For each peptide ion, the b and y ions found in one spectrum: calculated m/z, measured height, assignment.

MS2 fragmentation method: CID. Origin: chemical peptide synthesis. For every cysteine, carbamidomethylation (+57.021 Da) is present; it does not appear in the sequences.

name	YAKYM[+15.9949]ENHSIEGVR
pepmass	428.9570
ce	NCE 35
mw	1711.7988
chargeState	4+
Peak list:
166.1080; I=3 [y3++]
175.1190; I=14 [y1]
182.1050; I=1 [b3++]
235.1077; I=36 [b2]
274.1874; I=5 [y2]
287.1714; I=9 [y5++]
304.4946; I=1 [y8+++]
331.2088; I=101 [y3]
337.1544; I=7 [b5++]
347.5088; I=3 [y9+++]
351.8201; I=28 [b8+++]
363.2027; I=4 [b3]
380.8308; I=113 [b9+++]
396.5206; I=11 [y10+++]
399.2169; I=12 [y7++]
401.6756; I=7 [b6++]
418.5255; I=32 [b10+++]
450.8751; I=14 [y11+++]
456.2383; I=30 [y8++]
458.6971; I=3 [b7++]
460.2514; I=165 [y4]
461.5397; I=71 [b11+++]
480.5468; I=10 [b12+++]
493.5734; I=365 [y12+++]
513.5696; I=35 [b13+++]
517.2524; I=1000 [y13+++]
520.7596; I=29 [y9++]
526.2660; I=6 [b4]
527.2266; I=68 [b8++]
570.7426; I=66 [b9++]
573.3355; I=46 [y5]
594.2773; I=7 [y10++]
627.2846; I=21 [b10++]
660.3675; I=20 [y6]
673.3014; I=4 [b5]
675.8090; I=49 [y11++]
691.8059; I=3 [b11++]
739.8564; I=2 [y12++]
769.8508; I=1 [b13++]
797.4265; I=1 [y7]
802.3440; I=1 [b6]
911.4694; I=1 [y8]
916.3869; I=2 [b7]
//

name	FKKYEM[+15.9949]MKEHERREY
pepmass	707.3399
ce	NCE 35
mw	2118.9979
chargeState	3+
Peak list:
276.1707; I=84 [b2]
311.1237; I=1 [y2]
312.1666; I=56 [y4++]
404.2656; I=20 [b3]
422.2071; I=1 [b6++]
445.2174; I=70 [y6++]
467.2249; I=7 [y3]
509.7387; I=19 [y7++]
551.7748; I=2 [b8++]
567.3289; I=25 [b4]
623.3260; I=38 [y4]
639.3064; I=13 [y9++]
684.8256; I=8 [b10++]
696.3715; I=24 [b5]
749.3469; I=15 [b11++]
752.3686; I=1 [y5]
777.3454; I=117 [y11++]
827.3975; I=351 [b12++]
843.4069; I=8 [b6]
858.8771; I=546 [y12++]
889.4275; I=18 [y6]
905.4480; I=8 [b13++]
922.9246; I=1000 [y13++]
974.4474; I=2 [b7]
986.9720; I=12 [y14++]
1018.4701; I=1 [y7]
1102.5424; I=6 [b8]
1146.5651; I=1 [y8]
1231.5850; I=8 [b9]
1368.6439; I=1 [b10]
1497.6865; I=11 [b11]
//

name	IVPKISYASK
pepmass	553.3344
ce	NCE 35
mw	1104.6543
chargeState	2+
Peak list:
213.1598; I=31 [b2]
234.1448; I=3 [y2]
276.1994; I=2 [b5++]
278.1423; I=1 [y5++]
305.1819; I=4 [y3]
310.2125; I=4 [b3]
398.7318; I=4 [y7++]
401.2471; I=2 [b7++]
436.7657; I=2 [b8++]
438.3075; I=24 [b4]
447.2582; I=1000 [y8++]
468.2453; I=5 [y4]
480.2816; I=9 [b9++]
496.7924; I=22 [y9++]
555.2773; I=1 [y5]
638.4236; I=2 [b6]
668.3614; I=45 [y6]
796.4564; I=8 [y7]
801.4869; I=3 [b7]
872.5240; I=4 [b8]
893.5091; I=232 [y8]
959.5560; I=12 [b9]
992.5775; I=1 [y9]
//

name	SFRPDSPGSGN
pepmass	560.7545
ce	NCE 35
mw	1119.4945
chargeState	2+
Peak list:
190.0822; I=51 [y2]
235.1077; I=67 [b2]
277.1143; I=69 [y3]
302.1479; I=1 [b5++]
334.1357; I=15 [y4]
345.6639; I=2 [b6++]
391.2088; I=807 [b3]
394.1903; I=24 [b7++]
422.7010; I=19 [b8++]
431.1885; I=758 [y5]
443.7043; I=71 [y9++]
466.2170; I=311 [b9++]
488.2616; I=9 [b4]
494.7278; I=482 [b10++]
517.2385; I=13 [y10++]
518.2205; I=208 [y6]
603.2885; I=292 [b5]
633.2474; I=2 [y7]
690.3206; I=1000 [b6]
730.3002; I=566 [y8]
787.3734; I=19 [b7]
844.3948; I=111 [b8]
886.4013; I=156 [y9]
931.4268; I=236 [b9]
988.4483; I=96 [b10]
//

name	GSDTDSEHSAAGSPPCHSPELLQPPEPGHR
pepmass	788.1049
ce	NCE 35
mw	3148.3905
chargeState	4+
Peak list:
231.4540; I=1 [y6+++]
298.1510; I=5 [y5++]
306.4911; I=5 [y8+++]
312.1779; I=14 [y2]
344.1858; I=6 [y9+++]
346.6774; I=41 [y6++]
361.1354; I=9 [b4]
369.1993; I=11 [y3]
395.2037; I=549 [y7++]
415.1516; I=2 [b8++]
458.6676; I=7 [b9++]
459.2330; I=4 [y8++]
466.2521; I=300 [y4]
476.1623; I=7 [b5]
486.2563; I=6 [y13+++]
515.7751; I=20 [y9++]
529.7047; I=17 [b11++]
558.2155; I=10 [b12++]
565.2217; I=14 [b17+++]
572.3171; I=10 [y10++]
585.2861; I=12 [y15+++]
595.2947; I=56 [y5]
601.7314; I=86 [b13++]
617.6371; I=7 [y16+++]
626.5834; I=2 [b19+++]
636.8384; I=2 [y11++]
649.9880; I=67 [y17+++]
650.2578; I=67 [b14++]
669.5975; I=37 [b20+++]
678.9987; I=21 [y18+++]
685.3647; I=19 [y12++]
692.2369; I=211 [b7]
692.3475; I=211 [y6]
698.0058; I=92 [y19+++]
707.2922; I=138 [b21+++]
721.6849; I=23 [y20+++]
744.9869; I=167 [b22+++]
745.3639; I=167 [y21+++]
797.4102; I=8 [y14++]
820.0240; I=66 [b24+++]
820.0609; I=66 [y23+++]
852.3749; I=5 [b25+++]
863.0751; I=8 [y24+++]
877.4256; I=2 [y15++]
890.8450; I=22 [b18++]
892.0858; I=26 [y25+++]
916.3279; I=10 [b9]
917.4588; I=85 [y8]
925.9520; I=30 [y16++]
939.3714; I=12 [b19++]
946.7473; I=7 [b28+++]
964.1106; I=16 [y27+++]
974.4783; I=62 [y17++]
987.3650; I=27 [b10]
992.4335; I=29 [b29+++]
1002.4529; I=22 [y28+++]
1003.8927; I=200 [b20++]
1017.9943; I=13 [y18++]
1030.5428; I=17 [y9]
1031.4636; I=21 [y29+++]
1046.5051; I=17 [y19++]
1058.4021; I=26 [b11]
1060.4347; I=685 [b21++]
1115.4236; I=30 [b12]
1117.5422; I=367 [y21++]
1143.6270; I=2 [y10]
1161.0582; I=20 [y22++]
1181.0060; I=1000 [b23++]
1202.4556; I=86 [b13]
1272.6696; I=4 [y11]
1278.0588; I=2 [b25++]
1342.5801; I=11 [b26++]
1396.5612; I=1 [b15]
1445.6622; I=1 [y27++]
1456.7543; I=1 [y13]
1556.5918; I=1 [b16]
//

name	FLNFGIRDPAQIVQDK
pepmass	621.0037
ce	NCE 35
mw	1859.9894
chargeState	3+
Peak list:
245.1370; I=3 [y4++]
261.1598; I=61 [b2]
262.1397; I=19 [y2]
301.6790; I=2 [y5++]
365.7083; I=9 [y6++]
375.2027; I=50 [b3]
390.1983; I=9 [y3]
401.2269; I=2 [y7++]
449.7533; I=26 [y8++]
482.2560; I=28 [b8++]
489.2667; I=48 [y4]
507.2667; I=8 [y9++]
522.2711; I=44 [b4]
566.3009; I=49 [b10++]
579.2925; I=20 [b5]
585.3173; I=131 [y10++]
602.3508; I=87 [y5]
630.3302; I=27 [b11++]
641.8593; I=73 [y11++]
670.3701; I=417 [y12++]
686.8723; I=44 [b12++]
692.3766; I=14 [b6]
730.4094; I=50 [y6]
736.4064; I=31 [b13++]
743.9042; I=292 [y13++]
800.9257; I=1000 [y14++]
801.4465; I=1000 [y7]
848.4777; I=17 [b7]
857.4678; I=116 [y15++]
857.9492; I=116 [b15++]
898.4993; I=29 [y8]
963.5047; I=16 [b8]
1013.5262; I=6 [y9]
1060.5575; I=1 [b9]
1131.5946; I=9 [b10]
1169.6273; I=1 [y10]
1259.6531; I=2 [b11]
1339.7328; I=1 [y12]
1372.7372; I=1 [b12]
1471.8057; I=1 [b13]
//

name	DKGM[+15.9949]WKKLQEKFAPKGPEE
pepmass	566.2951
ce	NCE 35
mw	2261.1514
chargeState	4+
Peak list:
244.1292; I=48 [b2]
277.1030; I=18 [y2]
280.1397; I=10 [y5++]
297.4900; I=29 [b7+++]
317.6363; I=20 [b5++]
328.6661; I=267 [y6++]
335.1846; I=8 [b8+++]
364.1847; I=37 [y7++]
374.1558; I=40 [y3]
420.5471; I=27 [y11+++]
431.1772; I=92 [y4]
445.7313; I=50 [b7++]
448.1860; I=32 [b4]
458.2418; I=241 [y12+++]
500.9401; I=198 [y13+++]
501.7664; I=205 [y9++]
502.2733; I=94 [b8++]
536.2852; I=715 [b13+++]
543.6384; I=170 [y14+++]
559.2722; I=51 [y5]
566.2877; I=1 [y10++]
566.3026; I=1 [b9++]
568.6361; I=18 [b14+++]
605.6649; I=148 [y15+++]
611.3344; I=164 [b15+++]
630.8239; I=184 [b10++]
634.2654; I=57 [b5]
654.6766; I=136 [y16+++]
656.3250; I=843 [y6]
686.8590; I=264 [y12++]
694.8714; I=515 [b11++]
705.7067; I=1000 [b18+++]
716.3821; I=73 [y18+++]
727.3621; I=506 [y7]
750.9065; I=192 [y13++]
762.3604; I=52 [b6]
768.4056; I=58 [b12++]
803.9241; I=169 [b13++]
814.9540; I=21 [y14++]
852.4505; I=23 [b14++]
874.4305; I=296 [y8]
890.4553; I=21 [b7]
907.9936; I=42 [y15++]
916.4980; I=16 [b15++]
945.0087; I=15 [b16++]
981.5113; I=9 [y16++]
993.5351; I=8 [b17++]
1002.5255; I=28 [y9]
1003.5394; I=12 [b8]
1131.5681; I=6 [y10]
1131.5979; I=6 [b9]
1259.6266; I=2 [y11]
1260.6405; I=4 [b10]
1372.7107; I=1 [y12]
1606.8411; I=1 [b13]
//